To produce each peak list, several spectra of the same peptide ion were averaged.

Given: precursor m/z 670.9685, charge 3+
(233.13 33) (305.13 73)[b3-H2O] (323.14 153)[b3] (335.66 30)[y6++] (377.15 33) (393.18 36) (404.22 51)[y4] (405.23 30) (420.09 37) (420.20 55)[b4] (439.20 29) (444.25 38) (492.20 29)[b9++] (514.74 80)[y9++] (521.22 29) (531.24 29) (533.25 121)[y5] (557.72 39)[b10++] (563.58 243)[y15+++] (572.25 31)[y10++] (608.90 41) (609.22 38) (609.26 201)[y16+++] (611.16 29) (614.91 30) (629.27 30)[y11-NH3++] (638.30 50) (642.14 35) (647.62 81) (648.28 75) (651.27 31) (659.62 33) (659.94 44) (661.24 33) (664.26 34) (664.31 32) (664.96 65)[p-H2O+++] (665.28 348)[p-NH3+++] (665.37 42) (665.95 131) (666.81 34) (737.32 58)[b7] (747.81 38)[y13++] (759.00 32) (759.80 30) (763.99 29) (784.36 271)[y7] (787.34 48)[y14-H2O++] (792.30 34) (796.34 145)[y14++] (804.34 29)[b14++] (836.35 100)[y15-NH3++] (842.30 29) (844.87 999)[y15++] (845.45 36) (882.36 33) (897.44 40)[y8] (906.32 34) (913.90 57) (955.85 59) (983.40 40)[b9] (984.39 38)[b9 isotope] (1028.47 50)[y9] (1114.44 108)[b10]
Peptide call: ANHPPYGMDMLNHEATGR [99%]
Mods: none; Order taken from the database: A1-N2, Y6-G7, A15-R18

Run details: This one is from Zea mays. Ion dissociation was performed by CID.